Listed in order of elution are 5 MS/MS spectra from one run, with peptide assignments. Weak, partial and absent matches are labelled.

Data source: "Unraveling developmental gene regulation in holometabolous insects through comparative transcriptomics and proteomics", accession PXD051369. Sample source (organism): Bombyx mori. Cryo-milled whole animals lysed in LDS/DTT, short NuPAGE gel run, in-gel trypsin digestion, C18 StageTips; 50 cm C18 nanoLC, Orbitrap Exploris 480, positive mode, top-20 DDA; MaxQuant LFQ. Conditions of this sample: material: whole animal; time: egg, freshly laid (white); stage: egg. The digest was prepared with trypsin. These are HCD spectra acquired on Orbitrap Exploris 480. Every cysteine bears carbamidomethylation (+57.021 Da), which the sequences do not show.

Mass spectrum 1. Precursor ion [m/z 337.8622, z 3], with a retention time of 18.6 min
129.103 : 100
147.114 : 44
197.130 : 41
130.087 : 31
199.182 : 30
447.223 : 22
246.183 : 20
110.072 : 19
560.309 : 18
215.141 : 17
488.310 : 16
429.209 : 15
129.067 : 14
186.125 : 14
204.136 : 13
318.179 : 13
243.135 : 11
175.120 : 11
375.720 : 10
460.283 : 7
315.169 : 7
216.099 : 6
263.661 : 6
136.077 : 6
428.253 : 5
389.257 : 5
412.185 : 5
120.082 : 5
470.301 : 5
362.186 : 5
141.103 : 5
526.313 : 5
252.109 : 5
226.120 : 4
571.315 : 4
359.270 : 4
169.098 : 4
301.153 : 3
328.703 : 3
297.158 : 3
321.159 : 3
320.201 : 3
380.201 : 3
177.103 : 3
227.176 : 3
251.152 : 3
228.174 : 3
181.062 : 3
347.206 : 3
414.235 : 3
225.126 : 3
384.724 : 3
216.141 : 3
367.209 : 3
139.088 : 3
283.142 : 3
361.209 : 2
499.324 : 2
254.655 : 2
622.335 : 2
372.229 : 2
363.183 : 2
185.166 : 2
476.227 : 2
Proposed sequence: EIELHNKK picked at isotope +1 [very strong, 99%]
Modifications: none
Formula: C44H75N13O14
Order taken from the database: E1-I2, N6-K7
Ions assigned:
129.103 : 100 [y(1)-H2O]
147.114 : 44 [y(1)]
197.130 : 41 [unassigned]
130.087 : 31 [y(1)-NH3]
199.182 : 30 [unassigned]
447.223 : 22 [unassigned]
246.183 : 20 [unassigned]
110.072 : 19 [H immonium]
560.309 : 18 [unassigned]
215.141 : 17 [a(2)]
488.310 : 16 [unassigned]
429.209 : 15 [unassigned]
129.067 : 14 [unassigned]
186.125 : 14 [unassigned]
204.136 : 13 [unassigned]
318.179 : 13 [unassigned]
243.135 : 11 [b(2)]
175.120 : 11 [unassigned]
375.720 : 10 [y(6)-H2O^2]
460.283 : 7 [unassigned]
315.169 : 7 [unassigned]
216.099 : 6 [unassigned]
263.661 : 6 [y(4)^2]
136.077 : 6 [unassigned]
428.253 : 5 [unassigned]
389.257 : 5 [y(3)]
412.185 : 5 [unassigned]
120.082 : 5 [unassigned]
470.301 : 5 [unassigned]
362.186 : 5 [unassigned]
141.103 : 5 [unassigned]
526.313 : 5 [y(4)]
252.109 : 5 [unassigned]
226.120 : 4 [unassigned]
571.315 : 4 [unassigned]
359.270 : 4 [unassigned]
169.098 : 4 [unassigned]
301.153 : 3 [unassigned]
328.703 : 3 [unassigned]
297.158 : 3 [unassigned]
321.159 : 3 [unassigned]
320.201 : 3 [y(5)^2]
380.201 : 3 [unassigned]
177.103 : 3 [unassigned]
227.176 : 3 [unassigned]
251.152 : 3 [unassigned]
228.174 : 3 [unassigned]
181.062 : 3 [unassigned]
347.206 : 3 [unassigned]
414.235 : 3 [unassigned]
225.126 : 3 [b(2)-H2O]
384.724 : 3 [y(6)^2]
216.141 : 3 [unassigned]
367.209 : 3 [unassigned]
139.088 : 3 [unassigned]
283.142 : 3 [unassigned]
361.209 : 2 [unassigned]
499.324 : 2 [unassigned]
254.655 : 2 [unassigned]
622.335 : 2 [unassigned]
372.229 : 2 [y(3)-NH3]
363.183 : 2 [unassigned]
185.166 : 2 [unassigned]
476.227 : 2 [unassigned]

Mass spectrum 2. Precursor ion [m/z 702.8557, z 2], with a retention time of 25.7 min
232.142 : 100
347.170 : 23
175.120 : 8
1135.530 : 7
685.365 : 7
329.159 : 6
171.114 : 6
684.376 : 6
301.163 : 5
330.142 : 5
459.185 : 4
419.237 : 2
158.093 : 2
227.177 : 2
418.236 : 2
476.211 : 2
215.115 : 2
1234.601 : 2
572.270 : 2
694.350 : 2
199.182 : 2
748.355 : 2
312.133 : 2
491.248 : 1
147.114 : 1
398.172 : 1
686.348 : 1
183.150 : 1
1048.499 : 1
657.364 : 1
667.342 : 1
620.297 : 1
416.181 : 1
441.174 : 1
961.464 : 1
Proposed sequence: [+42.0106]-KVSSNVQETNEK [weak, 40%]
Ions assigned:
232.142 : 100 [unassigned]
347.170 : 23 [unassigned]
175.120 : 8 [unassigned]
1135.530 : 7 [y(10)]
685.365 : 7 [unassigned]
329.159 : 6 [unassigned]
171.114 : 6 [b(1)]
684.376 : 6 [unassigned]
301.163 : 5 [unassigned]
330.142 : 5 [unassigned]
459.185 : 4 [unassigned]
419.237 : 2 [unassigned]
158.093 : 2 [unassigned]
227.177 : 2 [unassigned]
418.236 : 2 [unassigned]
476.211 : 2 [unassigned]
215.115 : 2 [unassigned]
1234.601 : 2 [y(11)]
572.270 : 2 [unassigned]
694.350 : 2 [p-NH3^2]
199.182 : 2 [unassigned]
748.355 : 2 [y(6)]
312.133 : 2 [unassigned]
491.248 : 1 [y(4)]
147.114 : 1 [y(1)]
398.172 : 1 [unassigned]
686.348 : 1 [unassigned]
183.150 : 1 [unassigned]
1048.499 : 1 [y(9)]
657.364 : 1 [b(6)]
667.342 : 1 [unassigned]
620.297 : 1 [y(5)]
416.181 : 1 [unassigned]
441.174 : 1 [unassigned]
961.464 : 1 [y(8)]

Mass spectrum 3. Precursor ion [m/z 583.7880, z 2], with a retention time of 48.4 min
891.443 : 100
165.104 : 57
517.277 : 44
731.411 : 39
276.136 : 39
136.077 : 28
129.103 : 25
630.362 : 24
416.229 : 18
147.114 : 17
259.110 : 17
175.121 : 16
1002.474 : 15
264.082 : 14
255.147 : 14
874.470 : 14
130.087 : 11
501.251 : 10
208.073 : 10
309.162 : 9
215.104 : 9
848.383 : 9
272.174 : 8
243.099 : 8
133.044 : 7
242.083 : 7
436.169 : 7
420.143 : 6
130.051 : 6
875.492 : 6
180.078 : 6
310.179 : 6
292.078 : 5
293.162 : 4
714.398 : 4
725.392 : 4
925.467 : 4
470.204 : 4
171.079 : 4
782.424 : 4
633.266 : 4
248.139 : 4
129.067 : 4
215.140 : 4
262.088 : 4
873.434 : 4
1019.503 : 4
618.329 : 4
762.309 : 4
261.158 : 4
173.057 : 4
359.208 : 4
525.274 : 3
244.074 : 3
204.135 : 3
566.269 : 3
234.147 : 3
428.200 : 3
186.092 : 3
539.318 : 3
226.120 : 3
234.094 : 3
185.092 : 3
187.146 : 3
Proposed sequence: FQCTITGSPR [very strong, 99%]
Modifications: only the fixed ones
Formula: C49H79N15O16S
Order taken from the database: none
Ions assigned:
891.443 : 100 [y(8)]
165.104 : 57 [unassigned]
517.277 : 44 [y(5)]
731.411 : 39 [y(7)]
276.136 : 39 [b(2)]
136.077 : 28 [unassigned]
129.103 : 25 [unassigned]
630.362 : 24 [y(6)]
416.229 : 18 [y(4)]
147.114 : 17 [unassigned]
259.110 : 17 [b(2)-NH3]
175.121 : 16 [y(1)]
1002.474 : 15 [y(9)-NH3]
264.082 : 14 [unassigned]
255.147 : 14 [y(2)-NH3]
874.470 : 14 [unassigned]
130.087 : 11 [unassigned]
501.251 : 10 [y(9)-H2O^2]
208.073 : 10 [unassigned]
309.162 : 9 [unassigned]
215.104 : 9 [unassigned]
848.383 : 9 [unassigned]
272.174 : 8 [y(2)]
243.099 : 8 [unassigned]
133.044 : 7 [C(cam) immonium]
242.083 : 7 [unassigned]
436.169 : 7 [b(3)]
420.143 : 6 [unassigned]
130.051 : 6 [unassigned]
875.492 : 6 [unassigned]
180.078 : 6 [unassigned]
310.179 : 6 [unassigned]
292.078 : 5 [unassigned]
293.162 : 4 [unassigned]
714.398 : 4 [unassigned]
725.392 : 4 [unassigned]
925.467 : 4 [unassigned]
470.204 : 4 [unassigned]
171.079 : 4 [unassigned]
782.424 : 4 [unassigned]
633.266 : 4 [unassigned]
248.139 : 4 [a(2)]
129.067 : 4 [unassigned]
215.140 : 4 [int(TI)]
262.088 : 4 [int(CT)]
873.434 : 4 [y(8)-H2O]
1019.503 : 4 [y(9)]
618.329 : 4 [unassigned]
762.309 : 4 [unassigned]
261.158 : 4 [unassigned]
173.057 : 4 [unassigned]
359.208 : 4 [y(3)]
525.274 : 3 [unassigned]
244.074 : 3 [unassigned]
204.135 : 3 [unassigned]
566.269 : 3 [unassigned]
234.147 : 3 [unassigned]
428.200 : 3 [unassigned]
186.092 : 3 [unassigned]
539.318 : 3 [unassigned]
226.120 : 3 [unassigned]
234.094 : 3 [int(CT-CO)]
185.092 : 3 [int(SP)]
187.146 : 3 [int(TI-CO)]

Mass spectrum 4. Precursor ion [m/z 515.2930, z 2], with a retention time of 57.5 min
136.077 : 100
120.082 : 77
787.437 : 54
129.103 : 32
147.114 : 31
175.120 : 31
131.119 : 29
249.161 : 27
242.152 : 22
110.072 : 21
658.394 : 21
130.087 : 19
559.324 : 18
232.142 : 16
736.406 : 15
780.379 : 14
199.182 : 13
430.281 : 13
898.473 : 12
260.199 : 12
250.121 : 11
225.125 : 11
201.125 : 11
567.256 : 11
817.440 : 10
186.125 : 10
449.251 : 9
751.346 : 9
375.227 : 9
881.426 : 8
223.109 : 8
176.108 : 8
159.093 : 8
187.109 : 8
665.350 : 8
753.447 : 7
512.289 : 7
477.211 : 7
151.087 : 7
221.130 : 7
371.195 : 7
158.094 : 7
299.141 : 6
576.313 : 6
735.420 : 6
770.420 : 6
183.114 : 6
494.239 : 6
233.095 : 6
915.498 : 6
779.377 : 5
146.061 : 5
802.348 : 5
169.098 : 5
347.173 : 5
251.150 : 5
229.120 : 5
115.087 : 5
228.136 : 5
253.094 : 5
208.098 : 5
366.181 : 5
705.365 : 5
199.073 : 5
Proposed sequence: LQEVEALAR picked at isotope +1 [very strong, 99%]
Modifications: none
Formula: C44H77N13O15
Order taken from the database: A6-A8
Ions assigned:
136.077 : 100 [unassigned]
120.082 : 77 [unassigned]
787.437 : 54 [y(7)]
129.103 : 32 [unassigned]
147.114 : 31 [unassigned]
175.120 : 31 [y(1)]
131.119 : 29 [unassigned]
249.161 : 27 [unassigned]
242.152 : 22 [b(2)]
110.072 : 21 [unassigned]
658.394 : 21 [y(6)]
130.087 : 19 [unassigned]
559.324 : 18 [y(5)]
232.142 : 16 [unassigned]
736.406 : 15 [unassigned]
780.379 : 14 [unassigned]
199.182 : 13 [unassigned]
430.281 : 13 [y(4)]
898.473 : 12 [y(8)-NH3]
260.199 : 12 [unassigned]
250.121 : 11 [unassigned]
225.125 : 11 [b(2)-NH3]
201.125 : 11 [unassigned]
567.256 : 11 [unassigned]
817.440 : 10 [unassigned]
186.125 : 10 [unassigned]
449.251 : 9 [y(8)-H2O^2]
751.346 : 9 [unassigned]
375.227 : 9 [unassigned]
881.426 : 8 [unassigned]
223.109 : 8 [unassigned]
176.108 : 8 [unassigned]
159.093 : 8 [unassigned]
187.109 : 8 [unassigned]
665.350 : 8 [unassigned]
753.447 : 7 [unassigned]
512.289 : 7 [unassigned]
477.211 : 7 [unassigned]
151.087 : 7 [unassigned]
221.130 : 7 [unassigned]
371.195 : 7 [b(3)]
158.094 : 7 [y(1)-NH3]
299.141 : 6 [unassigned]
576.313 : 6 [unassigned]
735.420 : 6 [unassigned]
770.420 : 6 [unassigned]
183.114 : 6 [unassigned]
494.239 : 6 [unassigned]
233.095 : 6 [unassigned]
915.498 : 6 [y(8)]
779.377 : 5 [unassigned]
146.061 : 5 [unassigned]
802.348 : 5 [unassigned]
169.098 : 5 [unassigned]
347.173 : 5 [unassigned]
251.150 : 5 [unassigned]
229.120 : 5 [unassigned]
115.087 : 5 [unassigned]
228.136 : 5 [unassigned]
253.094 : 5 [unassigned]
208.098 : 5 [unassigned]
366.181 : 5 [unassigned]
705.365 : 5 [unassigned]
199.073 : 5 [unassigned]

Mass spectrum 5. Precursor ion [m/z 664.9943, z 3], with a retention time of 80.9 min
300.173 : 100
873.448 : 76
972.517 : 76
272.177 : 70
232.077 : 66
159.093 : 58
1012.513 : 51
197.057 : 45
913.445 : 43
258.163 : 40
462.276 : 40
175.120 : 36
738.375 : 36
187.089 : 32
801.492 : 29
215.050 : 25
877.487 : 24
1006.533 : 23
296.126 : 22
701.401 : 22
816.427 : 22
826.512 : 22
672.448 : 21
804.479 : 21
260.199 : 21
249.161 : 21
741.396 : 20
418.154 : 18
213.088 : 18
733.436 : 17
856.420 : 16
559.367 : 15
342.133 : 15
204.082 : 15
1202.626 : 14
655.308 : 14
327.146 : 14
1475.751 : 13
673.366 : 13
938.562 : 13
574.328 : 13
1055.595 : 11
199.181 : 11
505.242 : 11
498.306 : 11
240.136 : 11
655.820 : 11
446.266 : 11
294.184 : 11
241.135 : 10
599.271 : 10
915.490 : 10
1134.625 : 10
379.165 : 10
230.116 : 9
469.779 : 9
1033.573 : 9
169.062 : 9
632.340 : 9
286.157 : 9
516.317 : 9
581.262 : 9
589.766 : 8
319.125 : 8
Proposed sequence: ACWVPDEKEGFVQGEIK picked at isotope +1 [very strong, 99%]
Modifications: only the fixed ones
Formula: C89H134N22O28S
Order taken from the database: A1-C2, P5-D6, G10-V12, G14-E15, I16-K17
Ions assigned:
300.173 : 100 [unassigned]
873.448 : 76 [unassigned]
972.517 : 76 [unassigned]
272.177 : 70 [unassigned]
232.077 : 66 [b(2)]
159.093 : 58 [W immonium]
1012.513 : 51 [unassigned]
197.057 : 45 [unassigned]
913.445 : 43 [unassigned]
258.163 : 40 [unassigned]
462.276 : 40 [unassigned]
175.120 : 36 [unassigned]
738.375 : 36 [y(13)^2]
187.089 : 32 [unassigned]
801.492 : 29 [unassigned]
215.050 : 25 [unassigned]
877.487 : 24 [y(8)]
1006.533 : 23 [y(9)]
296.126 : 22 [unassigned]
701.401 : 22 [unassigned]
816.427 : 22 [unassigned]
826.512 : 22 [unassigned]
672.448 : 21 [unassigned]
804.479 : 21 [unassigned]
260.199 : 21 [y(2)]
249.161 : 21 [unassigned]
741.396 : 20 [unassigned]
418.154 : 18 [b(3)]
213.088 : 18 [unassigned]
733.436 : 17 [unassigned]
856.420 : 16 [unassigned]
559.367 : 15 [unassigned]
342.133 : 15 [int(PDE)]
204.082 : 15 [a(2)]
1202.626 : 14 [unassigned]
655.308 : 14 [unassigned]
327.146 : 14 [unassigned]
1475.751 : 13 [y(13)]
673.366 : 13 [unassigned]
938.562 : 13 [unassigned]
574.328 : 13 [y(5)]
1055.595 : 11 [unassigned]
199.181 : 11 [unassigned]
505.242 : 11 [unassigned]
498.306 : 11 [unassigned]
240.136 : 11 [unassigned]
655.820 : 11 [unassigned]
446.266 : 11 [y(4)]
294.184 : 11 [unassigned]
241.135 : 10 [unassigned]
599.271 : 10 [int(PDEKE)]
915.490 : 10 [unassigned]
1134.625 : 10 [y(10)]
379.165 : 10 [unassigned]
230.116 : 9 [unassigned]
469.779 : 9 [unassigned]
1033.573 : 9 [unassigned]
169.062 : 9 [unassigned]
632.340 : 9 [y(11)^2]
286.157 : 9 [unassigned]
516.317 : 9 [unassigned]
581.262 : 9 [unassigned]
589.766 : 8 [unassigned]
319.125 : 8 [unassigned]